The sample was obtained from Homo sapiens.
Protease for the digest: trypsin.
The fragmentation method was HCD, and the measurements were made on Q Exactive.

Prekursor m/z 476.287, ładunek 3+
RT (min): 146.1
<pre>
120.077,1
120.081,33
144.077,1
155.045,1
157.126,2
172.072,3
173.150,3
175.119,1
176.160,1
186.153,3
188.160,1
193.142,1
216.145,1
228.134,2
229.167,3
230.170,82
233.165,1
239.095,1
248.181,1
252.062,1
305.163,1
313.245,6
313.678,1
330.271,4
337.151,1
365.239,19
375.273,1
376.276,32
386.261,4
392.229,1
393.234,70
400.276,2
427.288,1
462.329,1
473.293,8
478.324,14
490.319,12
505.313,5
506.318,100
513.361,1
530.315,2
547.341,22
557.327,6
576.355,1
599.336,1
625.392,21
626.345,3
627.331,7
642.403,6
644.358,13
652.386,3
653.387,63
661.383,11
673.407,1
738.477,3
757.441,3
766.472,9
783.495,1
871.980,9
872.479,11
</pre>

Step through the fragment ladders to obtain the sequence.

In neutral form, the 3+ precursor at m/z 476.287 has a mass of 1425.839 Da.

Stepping through the y ions from the C-terminus, beginning from water plus a proton (19.018):
y1 376.276: +357.258 = K(+229.16)
y2 490.319: +114.043 = N
y3 547.341: +57.022 = G
y4 661.383: +114.042 = N
From the final y ion to the whole peptide (MH+): 765.46 = a gap, left open

The b ladder begins at 1.007 (a proton) and is read from the N-terminus:
b1 393.234: +392.227 = Y with the terminal +229.16
b2 506.318: +113.084 = L/I
b3 653.387: +147.069 = F
b4 766.472: +113.085 = L/I

The assignment is [TMT6plex]-YLFLNGNK[TMT6plex], and calculation gives its mass as 1425.839 Da. The ladders do not distinguish L from I.

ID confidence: 99%
Labelled peaks:
  120.081 imm. F
  144.077 NG-CO internal
  172.072 NG internal
  228.134 LN internal
  230.170 whole tag
  365.239 a1+
  376.276 y1+
  393.234 b1+
  473.293 y2-NH3+
  478.324 a2+
  490.319 y2+
  506.318 b2+
  530.315 y3-NH3+
  547.341 y3+
  625.392 a3+
  644.358 y4-NH3+
  653.387 b3+
  661.383 y4+
  738.477 a4+
  757.441 y5-NH3+
  766.472 b4+